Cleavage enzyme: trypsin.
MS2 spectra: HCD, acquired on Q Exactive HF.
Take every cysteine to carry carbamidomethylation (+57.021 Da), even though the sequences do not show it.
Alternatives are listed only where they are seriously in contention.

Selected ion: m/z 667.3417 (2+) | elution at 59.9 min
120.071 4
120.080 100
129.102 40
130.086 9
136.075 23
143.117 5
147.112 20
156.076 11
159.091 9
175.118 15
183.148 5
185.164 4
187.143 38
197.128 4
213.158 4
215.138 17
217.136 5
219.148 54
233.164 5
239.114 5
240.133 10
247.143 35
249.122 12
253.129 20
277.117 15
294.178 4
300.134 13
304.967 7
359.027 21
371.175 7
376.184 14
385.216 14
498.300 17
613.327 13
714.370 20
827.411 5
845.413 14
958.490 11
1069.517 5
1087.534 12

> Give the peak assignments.
m/z 147.11: y1
m/z 385.22: y3
m/z 498.30: y4
m/z 613.33: y5
m/z 714.37: y6
m/z 845.41: y7
m/z 958.49: y8
m/z 1087.53: y9
m/z 247.14: b2
m/z 376.18: b3
m/z 129.10: y1-H2O
m/z 130.09: y1-NH3
m/z 827.41: y7-H2O
m/z 1069.52: y9-H2O
m/z 219.15: a2
m/z 239.11: internal-HT
m/z 249.12: internal-FE-CO
m/z 277.12: internal-FE
m/z 120.08: F immonium

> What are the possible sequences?
VFELMTN(+0.98)LHTK (0.99)